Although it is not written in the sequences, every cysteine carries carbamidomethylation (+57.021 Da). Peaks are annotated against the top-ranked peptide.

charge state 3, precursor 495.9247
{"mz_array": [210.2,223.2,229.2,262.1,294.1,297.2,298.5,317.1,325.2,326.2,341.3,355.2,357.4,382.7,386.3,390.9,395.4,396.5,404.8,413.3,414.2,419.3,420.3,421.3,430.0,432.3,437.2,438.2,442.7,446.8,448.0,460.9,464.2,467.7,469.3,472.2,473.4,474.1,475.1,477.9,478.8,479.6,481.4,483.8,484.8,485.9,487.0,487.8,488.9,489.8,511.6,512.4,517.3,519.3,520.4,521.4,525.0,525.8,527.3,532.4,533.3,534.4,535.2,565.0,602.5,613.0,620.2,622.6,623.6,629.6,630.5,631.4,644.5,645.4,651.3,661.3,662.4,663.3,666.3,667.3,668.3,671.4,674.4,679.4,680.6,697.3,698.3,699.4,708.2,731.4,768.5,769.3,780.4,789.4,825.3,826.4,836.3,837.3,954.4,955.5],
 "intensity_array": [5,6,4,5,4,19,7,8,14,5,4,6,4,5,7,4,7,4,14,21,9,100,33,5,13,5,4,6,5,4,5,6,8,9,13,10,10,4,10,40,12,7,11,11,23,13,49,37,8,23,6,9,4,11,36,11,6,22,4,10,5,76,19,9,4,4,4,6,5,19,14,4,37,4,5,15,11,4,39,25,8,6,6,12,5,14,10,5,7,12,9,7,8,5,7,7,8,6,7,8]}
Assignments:
mz,ion
419.3,y3+
532.4,y4+
661.3,y5+
789.4,y6+
395.4,y6++
679.4,y11++
527.3,b5+
697.3,b7+
825.3,b8+
413.3,b8++
954.4,b9+
477.9,b9++
534.4,b10++
420.3,y3+ isotope
Candidate: AGNFHGIQELPFR
Probability correct: 0.99
Modifications: none; Bonds covered: 6 of 12; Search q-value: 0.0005; Protein: Polygalacturonase (KP509_12G061000, A0A8T2TP40); Residues: 403-415; Observed mass: 1484.752 Da

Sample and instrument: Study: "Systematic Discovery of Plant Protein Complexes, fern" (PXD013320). Sampled organism(s): Ceratopteris richardii. Recorded for this sample: run type: fraction series; material: frond extract; extract: native extract, size exclusion chromatography. Enzyme used for proteolysis: trypsin. The measurements were made on Orbitrap Fusion. Fragment m/z values are accurate only to about 0.5.